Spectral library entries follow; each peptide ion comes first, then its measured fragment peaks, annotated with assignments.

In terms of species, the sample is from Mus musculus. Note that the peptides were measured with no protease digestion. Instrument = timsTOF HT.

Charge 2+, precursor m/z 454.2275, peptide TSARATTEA
201.09 / 482, 213.10 / 616, 258.09 / 497
265.04 / 691, 295.16 / 449, 308.09 / 492
327.68 / 477, 336.68 / 950, 339.06 / 776
340.06 / 1260, 352.06 / 1115, 386.70 / 764
416.23 / 756 b4, 421.75 / 439, 436.22 / 756
487.26 / 1467 b5, 552.30 / 486, 560.31 / 913 a6
570.30 / 571 b6-H2O, 570.31 / 759, 588.31 / 4072 b6
617.34 / 704, 627.36 / 704, 630.31 / 601 y6-H2O
631.33 / 649, 645.32 / 1492, 645.34 / 709
661.36 / 1611 a7, 671.35 / 5312 b7-H2O, 689.36 / 10000 b7
691.36 / 469, 699.35 / 606, 701.35 / 686
717.36 / 656, 719.37 / 4792 y7, 788.38 / 614
791.41 / 457, 806.40 / 1632 y8, 818.40 / 4412 b8
818.42 / 504
Assignment confidence: 0.99

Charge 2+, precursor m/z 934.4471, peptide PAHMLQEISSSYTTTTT
286.15 / 2739, 437.19 / 3471 b4, 525.74 / 2651
550.25 / 2218, 673.30 / 2442, 678.34 / 3916 b6
692.85 / 2664, 714.34 / 2664 b13-H2O++, 723.34 / 2132 b13++
756.36 / 3494, 764.86 / 10000 b14-H2O++, 773.86 / 2106 b14++
774.36 / 2726 y7, 797.37 / 3347, 806.88 / 7001
815.38 / 2306 b15-H2O++, 815.39 / 2442, 815.88 / 3829 b15-NH3++
824.89 / 3172, 852.41 / 2168, 861.40 / 3607 y8
865.91 / 5132 b16-H2O++, 866.42 / 3483, 866.95 / 2404
874.91 / 3816 b16++, 875.42 / 4535, 886.96 / 1971
906.19 / 1983, 916.43 / 2515, 916.44 / 2726
916.94 / 7214, 920.47 / 3097 b8, 920.48 / 2875
921.44 / 3594, 926.44 / 2106, 936.48 / 2566
948.41 / 2106 y9, 981.71 / 3087, 1115.19 / 2267
1546.70 / 2442 b14
Assignment confidence: 0.99